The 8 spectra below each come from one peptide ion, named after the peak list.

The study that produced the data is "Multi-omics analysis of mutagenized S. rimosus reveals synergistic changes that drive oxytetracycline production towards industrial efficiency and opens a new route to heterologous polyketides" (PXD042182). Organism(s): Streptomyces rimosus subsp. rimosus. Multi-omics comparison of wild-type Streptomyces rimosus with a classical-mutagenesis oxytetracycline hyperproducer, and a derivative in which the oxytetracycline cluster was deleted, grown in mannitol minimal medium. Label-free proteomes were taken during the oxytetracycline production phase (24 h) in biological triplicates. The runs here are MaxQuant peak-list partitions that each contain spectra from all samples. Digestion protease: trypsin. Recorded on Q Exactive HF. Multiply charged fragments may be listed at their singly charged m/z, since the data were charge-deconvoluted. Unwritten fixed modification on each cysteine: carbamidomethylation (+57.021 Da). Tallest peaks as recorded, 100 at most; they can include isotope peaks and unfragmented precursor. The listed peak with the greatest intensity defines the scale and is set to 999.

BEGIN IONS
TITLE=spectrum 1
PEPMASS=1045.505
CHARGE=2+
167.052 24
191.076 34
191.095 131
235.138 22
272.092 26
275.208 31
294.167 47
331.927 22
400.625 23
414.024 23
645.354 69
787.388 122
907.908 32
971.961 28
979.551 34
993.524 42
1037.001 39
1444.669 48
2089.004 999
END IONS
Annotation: 275.21: y2+, 645.35: y6+, 294.17: b2+, 787.39: b7+, 1444.67: b14+, 907.91: b18++, 971.96: b19++, 2089.00: precursor+
Ranking:
  HRPPSPDGPADTTDSPADKK picked at isotope +1 (fairly confident, 90%)
Calculated monoisotopic mass: 2087.9872 Da | Intensity explained: 77% | Cleavages seen: 5 of 19 | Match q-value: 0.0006 | Protein match: DUF4097 domain-containing protein (SRIMR7_12965, A0ABY3YZ30)

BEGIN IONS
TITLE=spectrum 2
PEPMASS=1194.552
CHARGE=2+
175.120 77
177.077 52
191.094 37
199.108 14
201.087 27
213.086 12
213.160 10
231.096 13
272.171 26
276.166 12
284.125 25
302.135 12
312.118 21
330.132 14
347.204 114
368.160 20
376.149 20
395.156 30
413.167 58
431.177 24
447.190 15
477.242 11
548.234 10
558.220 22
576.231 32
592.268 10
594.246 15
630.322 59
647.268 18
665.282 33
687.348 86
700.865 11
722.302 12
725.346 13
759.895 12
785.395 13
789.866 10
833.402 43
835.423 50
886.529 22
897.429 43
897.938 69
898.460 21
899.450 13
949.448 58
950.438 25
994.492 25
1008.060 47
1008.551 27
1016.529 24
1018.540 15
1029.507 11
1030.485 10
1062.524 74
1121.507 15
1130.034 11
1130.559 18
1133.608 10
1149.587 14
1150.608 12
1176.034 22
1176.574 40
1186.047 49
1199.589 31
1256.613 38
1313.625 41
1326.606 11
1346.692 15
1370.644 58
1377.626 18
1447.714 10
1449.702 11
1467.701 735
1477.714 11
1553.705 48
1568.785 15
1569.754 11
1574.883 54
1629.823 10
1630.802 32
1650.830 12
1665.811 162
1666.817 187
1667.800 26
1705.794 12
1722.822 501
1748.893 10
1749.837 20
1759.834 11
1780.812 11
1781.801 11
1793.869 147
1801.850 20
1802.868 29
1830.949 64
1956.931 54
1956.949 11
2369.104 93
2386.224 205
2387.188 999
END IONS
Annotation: 175.12: y1+, 276.17: y2+, 347.20: y3+, 630.32: y6+, 687.35: y7+, 949.45: y9+, 1062.52: y10+, 1199.59: y11+, 1256.61: y12+, 1313.63: y13+, 1370.64: y14+, 1467.70: y15+, 1665.81: y17+, 833.40: y17++, 1722.82: y18+, 1793.87: y19+, 897.43: y19++, 1956.93: y20+, 1029.51: y21++, 201.09: b2+, 330.13: b3+, 431.18: b4+, 594.25: b5+, 665.28: b6+, 722.30: b7+, 1553.71: b16+, 1449.70: y15-H2O+, 725.35: y15-H2O++, 1705.79: y18-NH3+, 312.12: b3-H2O+, 413.17: b4-H2O+, 576.23: b5-H2O+, 647.27: b6-H2O+, 302.14: a3+, 199.11: PT internal, 213.09: ET-H2O internal, 231.10: ET internal, 284.13: PAD internal, 897.94: y19++ isotope, 1666.82: y17+ isotope
Ranking:
  EAETYAGPTPGGGHLDFGPADATR picked at isotope +1 (confident, 99%)
Calculated monoisotopic mass: 2386.0826 Da | Intensity explained: 55% | Cleavages seen: 19 of 23 | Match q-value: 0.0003 | Protein match: Trans-aconitate 2-methyltransferase (tam3, A0ABY3Z5C7)

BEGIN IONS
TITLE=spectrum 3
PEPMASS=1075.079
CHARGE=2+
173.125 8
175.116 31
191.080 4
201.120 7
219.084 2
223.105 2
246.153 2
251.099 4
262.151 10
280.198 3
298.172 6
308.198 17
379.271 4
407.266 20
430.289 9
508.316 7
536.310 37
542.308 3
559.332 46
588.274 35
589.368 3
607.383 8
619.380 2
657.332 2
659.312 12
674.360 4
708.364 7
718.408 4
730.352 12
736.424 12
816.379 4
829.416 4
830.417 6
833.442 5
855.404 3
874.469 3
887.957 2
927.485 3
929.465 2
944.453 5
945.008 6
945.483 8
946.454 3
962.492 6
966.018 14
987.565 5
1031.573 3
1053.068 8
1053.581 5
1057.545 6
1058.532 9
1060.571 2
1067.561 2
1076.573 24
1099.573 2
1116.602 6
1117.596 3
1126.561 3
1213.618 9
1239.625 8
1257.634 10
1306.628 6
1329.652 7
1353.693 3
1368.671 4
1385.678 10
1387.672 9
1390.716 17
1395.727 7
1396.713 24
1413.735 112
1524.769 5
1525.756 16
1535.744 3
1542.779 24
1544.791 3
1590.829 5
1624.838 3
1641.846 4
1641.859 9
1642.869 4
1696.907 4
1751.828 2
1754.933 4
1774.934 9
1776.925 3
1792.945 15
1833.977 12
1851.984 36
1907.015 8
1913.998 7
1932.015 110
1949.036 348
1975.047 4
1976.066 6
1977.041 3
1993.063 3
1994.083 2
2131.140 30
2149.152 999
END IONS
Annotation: 430.29: y3+, 559.33: y4+, 674.36: y5+, 874.47: y7+, 987.57: y8+, 1116.60: y9+, 1413.74: y12+, 1542.78: y13+, 1641.85: y14+, 1754.93: y15+, 1851.98: y16+, 1949.04: y17+, 1031.57: y18++, 508.32: b5+, 607.38: b6+, 736.42: b7+, 1590.83: b15+, 1975.05: b18+, 542.31: y4-NH3+, 657.33: y5-NH3+, 1099.57: y9-NH3+, 1395.73: y12-H2O+, 1396.71: y12-NH3+, 1524.77: y13-H2O+, 1525.76: y13-NH3+, 1833.98: y16-H2O+, 1932.02: y17-NH3+, 966.02: y17-H2O++, 589.37: b6-H2O+, 718.41: b7-H2O+, 2149.15: precursor+, 308.20: LPP internal, 407.27: PPLV internal, 536.31: PPLVE internal, 1976.07: b18+ isotope
Ranking:
  SLPPLVEPAEELTVDEVRR (fairly confident, 90%)
Calculated monoisotopic mass: 2148.1426 Da | Intensity explained: 81% | Cleavages seen: 14 of 18 | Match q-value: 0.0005 | Protein match: Adenylyltransferase/sulfurtransferase MoeZ (moeZ, A0ABY3Z0B4) | Termini: one end was not made by the enzyme

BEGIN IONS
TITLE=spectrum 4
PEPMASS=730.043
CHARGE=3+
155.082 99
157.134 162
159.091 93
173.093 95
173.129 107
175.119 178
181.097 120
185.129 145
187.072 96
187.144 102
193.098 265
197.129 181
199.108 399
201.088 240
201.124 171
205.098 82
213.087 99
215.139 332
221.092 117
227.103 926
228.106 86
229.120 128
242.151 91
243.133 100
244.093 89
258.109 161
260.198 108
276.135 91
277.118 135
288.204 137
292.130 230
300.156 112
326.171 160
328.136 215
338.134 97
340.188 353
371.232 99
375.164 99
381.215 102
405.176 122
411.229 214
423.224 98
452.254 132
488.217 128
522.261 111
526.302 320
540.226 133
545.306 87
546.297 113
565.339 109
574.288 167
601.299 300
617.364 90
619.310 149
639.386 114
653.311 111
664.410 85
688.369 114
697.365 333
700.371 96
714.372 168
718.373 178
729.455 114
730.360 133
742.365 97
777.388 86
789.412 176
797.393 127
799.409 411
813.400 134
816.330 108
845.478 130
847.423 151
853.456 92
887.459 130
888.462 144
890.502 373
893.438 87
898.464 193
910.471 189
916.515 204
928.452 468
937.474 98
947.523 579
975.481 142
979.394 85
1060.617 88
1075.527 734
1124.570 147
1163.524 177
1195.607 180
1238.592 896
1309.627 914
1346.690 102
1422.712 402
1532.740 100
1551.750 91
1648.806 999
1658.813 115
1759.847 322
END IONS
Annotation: 381.22: y3+, 452.25: y4+, 565.34: y5+, 664.41: y6+, 890.50: y8+, 947.52: y9+, 1060.62: y10+, 937.47: y18++, 243.13: b2+, 742.37: b7+, 813.40: b8+, 201.12: y2-NH3+, 714.37: y14-H2O++, 540.23: b5-H2O+, 653.31: b6-H2O+, 215.14: a2+
Ranking:
  EIADEIAAADQLGPEVLAYAK picked at isotope +1 (fairly confident, 85%)
Calculated monoisotopic mass: 2186.1107 Da | Intensity explained: 14% | Cleavages seen: 11 of 20 | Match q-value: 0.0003 | Protein match: Carbamoyl phosphate synthase large chain (carB, A0ABY3ZFN0)

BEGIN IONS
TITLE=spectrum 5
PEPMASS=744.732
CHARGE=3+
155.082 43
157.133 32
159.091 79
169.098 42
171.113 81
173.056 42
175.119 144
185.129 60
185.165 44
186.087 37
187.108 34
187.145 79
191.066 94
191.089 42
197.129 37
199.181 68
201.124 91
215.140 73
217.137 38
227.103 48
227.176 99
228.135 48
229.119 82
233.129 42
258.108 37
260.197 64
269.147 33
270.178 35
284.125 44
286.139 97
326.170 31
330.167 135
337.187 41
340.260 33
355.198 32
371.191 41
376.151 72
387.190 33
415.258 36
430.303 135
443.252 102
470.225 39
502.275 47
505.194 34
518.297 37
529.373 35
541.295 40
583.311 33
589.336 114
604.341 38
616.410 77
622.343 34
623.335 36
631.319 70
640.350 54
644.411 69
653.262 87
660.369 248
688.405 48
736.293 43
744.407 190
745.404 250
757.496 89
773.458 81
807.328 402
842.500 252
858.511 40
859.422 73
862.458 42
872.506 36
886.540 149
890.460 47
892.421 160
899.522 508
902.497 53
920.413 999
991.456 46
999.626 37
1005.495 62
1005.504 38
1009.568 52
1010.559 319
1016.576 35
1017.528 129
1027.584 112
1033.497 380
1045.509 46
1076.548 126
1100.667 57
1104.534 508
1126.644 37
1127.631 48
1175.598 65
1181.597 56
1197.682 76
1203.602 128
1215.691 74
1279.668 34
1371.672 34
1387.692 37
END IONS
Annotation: 260.20: y2+, 187.15: y3++, 430.30: y4+, 529.37: y5+, 616.41: y6+, 842.50: y8+, 899.52: y9+, 1027.58: y10+, 1126.64: y11+, 1197.68: y12+, 736.29: b6+, 807.33: b7+, 920.41: b8+, 1033.50: b9+, 1104.53: b10+, 1203.60: b11+, 1009.57: y10-H2O+, 1010.56: y10-NH3+, 892.42: a8+, 1005.50: a9+, 155.08: GP internal, 157.13: AL-CO internal, 169.10: SV-H2O internal, 171.11: AV internal, 185.13: AL internal, 186.09: QG internal, 187.11: SV internal, 199.18: LL-CO internal, 227.10: PE internal, 227.18: LL internal, 228.14: VQ internal, 284.13: GPE internal, 470.23: PESVG internal, 583.31: PESVGI internal
Ranking:
  DDRDAYALLAVQGPESVGILK picked at isotope +2 (confident, 99%)
Calculated monoisotopic mass: 2229.1641 Da | Intensity explained: 53% | Cleavages seen: 13 of 20 | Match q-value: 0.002 | Protein match: Aminomethyltransferase (gcvT1, A0ABY3YZ27)

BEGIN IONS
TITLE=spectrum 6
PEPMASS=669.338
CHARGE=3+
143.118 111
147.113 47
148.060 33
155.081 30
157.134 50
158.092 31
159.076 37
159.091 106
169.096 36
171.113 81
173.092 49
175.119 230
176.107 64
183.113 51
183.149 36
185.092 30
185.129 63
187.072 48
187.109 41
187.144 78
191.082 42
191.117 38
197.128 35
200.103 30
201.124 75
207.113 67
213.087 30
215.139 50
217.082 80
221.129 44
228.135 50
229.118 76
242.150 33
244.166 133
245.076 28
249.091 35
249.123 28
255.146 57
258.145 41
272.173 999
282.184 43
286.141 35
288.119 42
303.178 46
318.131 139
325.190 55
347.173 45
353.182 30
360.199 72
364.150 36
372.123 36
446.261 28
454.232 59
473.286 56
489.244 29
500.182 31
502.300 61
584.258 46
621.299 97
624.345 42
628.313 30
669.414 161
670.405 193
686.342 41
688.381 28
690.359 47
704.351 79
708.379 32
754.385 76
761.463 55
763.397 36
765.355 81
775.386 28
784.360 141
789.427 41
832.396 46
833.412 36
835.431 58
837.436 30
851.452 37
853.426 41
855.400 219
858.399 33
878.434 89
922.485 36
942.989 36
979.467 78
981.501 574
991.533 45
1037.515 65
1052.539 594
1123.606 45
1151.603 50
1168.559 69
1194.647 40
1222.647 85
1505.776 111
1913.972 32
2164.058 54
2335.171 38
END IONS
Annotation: 175.12: y1+, 272.17: y2+, 621.30: y5+, 784.36: y6+, 855.40: y7+, 242.15: b3+, 624.35: b6+, 981.50: b9+, 1052.54: b10+, 1151.60: b11+, 1222.65: b12+, 158.09: y1-NH3+, 255.15: y2-NH3+, 191.12: b4-NH3++, 1123.61: a11+, 1194.65: a12+, 143.12: GL-CO internal, 159.08: DA-CO internal, 171.11: GL internal, 185.09: DP-CO internal, 187.07: DA internal, 201.12: LD-CO internal, 213.09: DP internal, 229.12: LD internal, 286.14: DAV internal, 584.26: PEELD internal
Ranking:
  AGLRPEELDAVAYSFDPR (confident, 99%)
Calculated monoisotopic mass: 2004.9905 Da | Intensity explained: 49% | Cleavages seen: 9 of 17 | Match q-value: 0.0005 | Protein match: Decarbamoylnovobiocin carbamoyltransferase (novN, A0ABY3YVV6) | Termini: one end was not made by the enzyme

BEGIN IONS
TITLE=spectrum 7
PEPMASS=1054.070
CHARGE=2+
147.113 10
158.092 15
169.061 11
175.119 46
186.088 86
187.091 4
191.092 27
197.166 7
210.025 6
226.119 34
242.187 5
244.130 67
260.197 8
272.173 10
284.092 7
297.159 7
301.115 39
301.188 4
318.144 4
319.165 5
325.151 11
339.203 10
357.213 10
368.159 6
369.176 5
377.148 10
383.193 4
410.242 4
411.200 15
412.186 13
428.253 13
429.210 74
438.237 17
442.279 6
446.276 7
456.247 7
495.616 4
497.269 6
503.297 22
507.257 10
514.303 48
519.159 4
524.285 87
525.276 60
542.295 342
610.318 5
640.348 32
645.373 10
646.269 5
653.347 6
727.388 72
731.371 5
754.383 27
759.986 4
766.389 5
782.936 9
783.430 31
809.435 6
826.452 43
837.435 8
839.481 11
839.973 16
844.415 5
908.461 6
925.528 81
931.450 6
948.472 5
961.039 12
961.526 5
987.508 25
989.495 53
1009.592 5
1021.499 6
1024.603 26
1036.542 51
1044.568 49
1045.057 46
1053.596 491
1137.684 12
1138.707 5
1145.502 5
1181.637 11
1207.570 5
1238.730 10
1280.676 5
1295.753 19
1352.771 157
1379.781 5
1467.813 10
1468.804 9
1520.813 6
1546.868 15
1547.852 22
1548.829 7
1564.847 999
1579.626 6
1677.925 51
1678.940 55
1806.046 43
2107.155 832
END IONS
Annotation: 175.12: y1+, 446.28: y4+, 503.30: y5+, 640.35: y6+, 727.39: y7+, 826.45: y8+, 925.53: y9+, 1024.60: y10+, 1137.68: y11+, 1238.73: y12+, 1295.75: y13+, 1352.77: y14+, 1467.81: y15+, 1564.85: y16+, 782.94: y16++, 1677.93: y17+, 839.48: y17++, 1806.05: y18+, 961.04: y19++, 186.09: b2+, 301.12: b3+, 429.21: b4+, 542.30: b5+, 754.38: b7+, 1181.64: b12+, 1280.68: b13+, 1379.78: b14+, 809.44: y8-NH3+, 1546.87: y16-H2O+, 1547.85: y16-NH3+, 169.06: b2-NH3+, 284.09: b3-NH3+, 411.20: b4-H2O+, 412.19: b4-NH3+, 524.29: b5-H2O+, 525.28: b5-NH3+, 158.09: a2+, 514.30: a5+, 1044.57: precursor-H2O++, 242.19: KL internal, 244.13: DK internal, 357.21: DKL internal, 383.19: LPDG internal, 428.25: ADKL internal, 187.09: b2+ isotope, 1468.80: y15+ isotope, 1678.94: y17+ isotope
Ranking:
  NADKLPDGGTLVVVSHGGTIR picked at isotope +1 (confident, 99%)
Calculated monoisotopic mass: 2105.1229 Da | Intensity explained: 59% | Cleavages seen: 17 of 20 | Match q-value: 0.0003 | Protein match: Phosphoglycerate mutase (SRIMR7_27240, A0ABY3Z6D2)

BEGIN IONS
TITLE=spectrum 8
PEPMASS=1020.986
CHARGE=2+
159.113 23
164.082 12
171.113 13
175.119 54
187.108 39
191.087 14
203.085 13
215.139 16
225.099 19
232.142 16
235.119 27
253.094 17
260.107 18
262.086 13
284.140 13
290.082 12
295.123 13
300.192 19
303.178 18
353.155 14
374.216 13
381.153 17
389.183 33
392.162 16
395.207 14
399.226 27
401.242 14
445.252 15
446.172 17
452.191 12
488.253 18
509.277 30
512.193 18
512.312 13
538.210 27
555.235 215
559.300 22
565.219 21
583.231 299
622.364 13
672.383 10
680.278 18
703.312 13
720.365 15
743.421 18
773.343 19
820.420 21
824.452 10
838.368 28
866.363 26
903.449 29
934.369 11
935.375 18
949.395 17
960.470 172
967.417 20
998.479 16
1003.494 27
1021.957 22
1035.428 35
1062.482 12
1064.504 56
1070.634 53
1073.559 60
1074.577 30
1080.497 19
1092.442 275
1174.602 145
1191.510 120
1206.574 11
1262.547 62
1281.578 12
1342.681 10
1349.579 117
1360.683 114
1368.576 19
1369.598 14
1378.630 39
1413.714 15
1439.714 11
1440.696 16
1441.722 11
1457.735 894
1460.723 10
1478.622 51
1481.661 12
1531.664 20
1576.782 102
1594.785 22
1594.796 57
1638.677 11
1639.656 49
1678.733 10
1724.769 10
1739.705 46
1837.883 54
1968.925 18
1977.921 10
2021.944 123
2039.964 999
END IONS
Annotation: 175.12: y1+, 303.18: y3+, 374.22: y4+, 445.25: y5+, 559.30: y6+, 672.38: y7+, 743.42: y8+, 903.45: y9+, 960.47: y10+, 1073.56: y11+, 1174.60: y12+, 1360.68: y13+, 1457.74: y14+, 1594.79: y15+, 1837.88: y18+, 1968.93: y19+, 203.09: b2+, 260.11: b3+, 446.17: b5+, 583.23: b6+, 680.28: b7+, 866.36: b8+, 967.42: b9+, 1080.50: b10+, 1368.58: b13+, 1481.66: b14+, 1342.68: y13-H2O+, 1439.71: y14-H2O+, 1440.70: y14-NH3+, 720.37: y14-H2O++, 1576.78: y15-H2O+, 565.22: b6-H2O+, 949.40: b9-H2O+, 1062.48: b10-H2O+, 555.24: a6+, 838.37: a8+, 2039.96: precursor+, 171.11: LG internal, 215.14: TL internal, 225.10: DH-CO internal, 235.12: HP internal, 253.09: DH internal, 284.14: PW internal, 381.15: GADH internal
Ranking:
  AMGADHPWTLGCALNAAGAR picked at isotope +1 (confident, 99%)
Calculated monoisotopic mass: 2038.9465 Da | Intensity explained: 67% | Cleavages seen: 17 of 19 | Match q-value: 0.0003 | Protein match: NB-ARC domain protein (SRIMR7_12925, A0ABY3YYC4)